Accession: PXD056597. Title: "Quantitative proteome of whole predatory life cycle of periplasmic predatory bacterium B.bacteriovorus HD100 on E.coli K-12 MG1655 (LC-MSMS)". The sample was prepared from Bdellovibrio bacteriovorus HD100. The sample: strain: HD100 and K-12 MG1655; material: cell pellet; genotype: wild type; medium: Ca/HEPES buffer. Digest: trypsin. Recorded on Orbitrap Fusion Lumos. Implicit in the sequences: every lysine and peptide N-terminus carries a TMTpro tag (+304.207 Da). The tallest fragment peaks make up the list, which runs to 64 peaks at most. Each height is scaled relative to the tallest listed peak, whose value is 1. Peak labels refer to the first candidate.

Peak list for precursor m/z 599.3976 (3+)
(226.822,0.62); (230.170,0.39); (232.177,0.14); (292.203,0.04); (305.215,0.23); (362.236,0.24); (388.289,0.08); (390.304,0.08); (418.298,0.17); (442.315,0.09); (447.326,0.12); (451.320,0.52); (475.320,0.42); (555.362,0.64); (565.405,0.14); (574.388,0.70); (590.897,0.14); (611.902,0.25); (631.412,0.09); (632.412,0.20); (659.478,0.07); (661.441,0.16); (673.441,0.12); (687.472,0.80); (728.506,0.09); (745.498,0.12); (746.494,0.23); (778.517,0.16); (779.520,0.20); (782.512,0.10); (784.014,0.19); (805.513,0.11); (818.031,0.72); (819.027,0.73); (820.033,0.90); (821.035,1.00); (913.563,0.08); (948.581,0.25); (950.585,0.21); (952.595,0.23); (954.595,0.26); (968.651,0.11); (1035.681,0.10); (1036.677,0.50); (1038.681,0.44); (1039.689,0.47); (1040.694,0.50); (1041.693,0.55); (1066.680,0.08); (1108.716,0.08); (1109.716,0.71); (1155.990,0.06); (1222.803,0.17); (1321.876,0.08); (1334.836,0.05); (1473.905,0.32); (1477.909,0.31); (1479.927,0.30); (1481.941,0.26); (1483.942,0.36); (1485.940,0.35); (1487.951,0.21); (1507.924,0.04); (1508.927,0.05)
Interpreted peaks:
451.320,y1
442.315,y2++
1109.716,y4
555.362,y4++
1222.803,y5
611.902,y5++
1321.876,y6
661.441,y6++
362.236,b1
475.320,b2
574.388,b3
687.472,b4
913.563,b6
673.441,b7++
447.326,a2
659.478,a4
305.215,cleaved tag
Call: GIVLPEKK (confidence 99%)
Mods: only the fixed ones; Formula: C65[13C]21H149N13[15N]6O20; Precursor error: -2.4 ppm; Share of listed intensity explained: 30%; Backbone bonds with an ion: 6 of 7; Taxon: Bdellovibrio bacteriovorus; Stretches of unproven order: P5-E6